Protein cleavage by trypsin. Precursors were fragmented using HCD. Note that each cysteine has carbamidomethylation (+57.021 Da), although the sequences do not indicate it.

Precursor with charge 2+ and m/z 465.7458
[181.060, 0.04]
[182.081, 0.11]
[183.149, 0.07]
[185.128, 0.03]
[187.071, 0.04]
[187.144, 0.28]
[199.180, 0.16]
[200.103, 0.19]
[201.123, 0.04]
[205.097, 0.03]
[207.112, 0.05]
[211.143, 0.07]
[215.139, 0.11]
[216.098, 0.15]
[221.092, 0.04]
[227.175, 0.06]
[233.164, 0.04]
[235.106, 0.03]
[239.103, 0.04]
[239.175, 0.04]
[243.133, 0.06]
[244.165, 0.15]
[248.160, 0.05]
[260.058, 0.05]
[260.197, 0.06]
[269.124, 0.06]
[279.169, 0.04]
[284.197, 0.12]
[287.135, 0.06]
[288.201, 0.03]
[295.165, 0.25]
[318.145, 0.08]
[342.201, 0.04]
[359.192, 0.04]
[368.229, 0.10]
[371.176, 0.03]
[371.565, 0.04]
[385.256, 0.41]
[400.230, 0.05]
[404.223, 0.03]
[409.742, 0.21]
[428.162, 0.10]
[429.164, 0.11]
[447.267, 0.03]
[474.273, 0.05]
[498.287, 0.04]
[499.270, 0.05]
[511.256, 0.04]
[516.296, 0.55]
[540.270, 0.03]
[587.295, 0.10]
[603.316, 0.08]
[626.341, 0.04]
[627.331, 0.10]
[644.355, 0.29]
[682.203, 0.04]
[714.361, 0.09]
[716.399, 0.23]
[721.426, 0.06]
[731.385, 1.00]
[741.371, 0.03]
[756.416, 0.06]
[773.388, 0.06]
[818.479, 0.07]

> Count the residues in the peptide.
Peptide length = 8 residues.

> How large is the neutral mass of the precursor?
M = (m/z − 1.00728) × 2 = 929.477 Da.

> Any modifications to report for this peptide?
Reportable modification: yes; carbamylation on the N-terminus.

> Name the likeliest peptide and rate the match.
[Carbamyl]-GVSQMPLR - very high

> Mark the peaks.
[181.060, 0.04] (n/a)
[182.081, 0.11] (n/a)
[183.149, 0.07] (internal PL-28)
[185.128, 0.03] (n/a)
[187.071, 0.04] (n/a)
[187.144, 0.28] (n/a)
[199.180, 0.16] (n/a)
[200.103, 0.19] (b2)
[201.123, 0.04] (n/a)
[205.097, 0.03] (n/a)
[207.112, 0.05] (n/a)
[211.143, 0.07] (internal PL)
[215.139, 0.11] (n/a)
[216.098, 0.15] (internal SQ)
[221.092, 0.04] (n/a)
[227.175, 0.06] (n/a)
[233.164, 0.04] (n/a)
[235.106, 0.03] (n/a)
[239.103, 0.04] (n/a)
[239.175, 0.04] (n/a)
[243.133, 0.06] (n/a)
[244.165, 0.15] (n/a)
[248.160, 0.05] (n/a)
[260.058, 0.05] (n/a)
[260.197, 0.06] (n/a)
[269.124, 0.06] (b3-18)
[279.169, 0.04] (n/a)
[284.197, 0.12] (n/a)
[287.135, 0.06] (b3)
[288.201, 0.03] (y2)
[295.165, 0.25] (n/a)
[318.145, 0.08] (n/a)
[342.201, 0.04] (n/a)
[359.192, 0.04] (n/a)
[368.229, 0.10] (y3-17)
[371.176, 0.03] (n/a)
[371.565, 0.04] (n/a)
[385.256, 0.41] (y3)
[400.230, 0.05] (n/a)
[404.223, 0.03] (n/a)
[409.742, 0.21] (n/a)
[428.162, 0.10] (n/a)
[429.164, 0.11] (n/a)
[447.267, 0.03] (n/a)
[474.273, 0.05] (n/a)
[498.287, 0.04] (y4-18)
[499.270, 0.05] (y4-17)
[511.256, 0.04] (n/a)
[516.296, 0.55] (y4)
[540.270, 0.03] (n/a)
[587.295, 0.10] (n/a)
[603.316, 0.08] (n/a)
[626.341, 0.04] (n/a)
[627.331, 0.10] (y5-17)
[644.355, 0.29] (y5)
[682.203, 0.04] (n/a)
[714.361, 0.09] (y6-17)
[716.399, 0.23] (n/a)
[721.426, 0.06] (n/a)
[731.385, 1.00] (y6)
[741.371, 0.03] (n/a)
[756.416, 0.06] (n/a)
[773.388, 0.06] (n/a)
[818.479, 0.07] (n/a)

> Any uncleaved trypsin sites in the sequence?
No missed sites.

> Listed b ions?
b2 and b3.

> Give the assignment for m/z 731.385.
m/z: 731.385 | Ion: y6 | Description: the last 6 residues (SQMPLR), charge 1+

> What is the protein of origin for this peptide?
Bifunctional purine biosynthesis protein ATIC (ATIC, P31939), residues 200 to 207.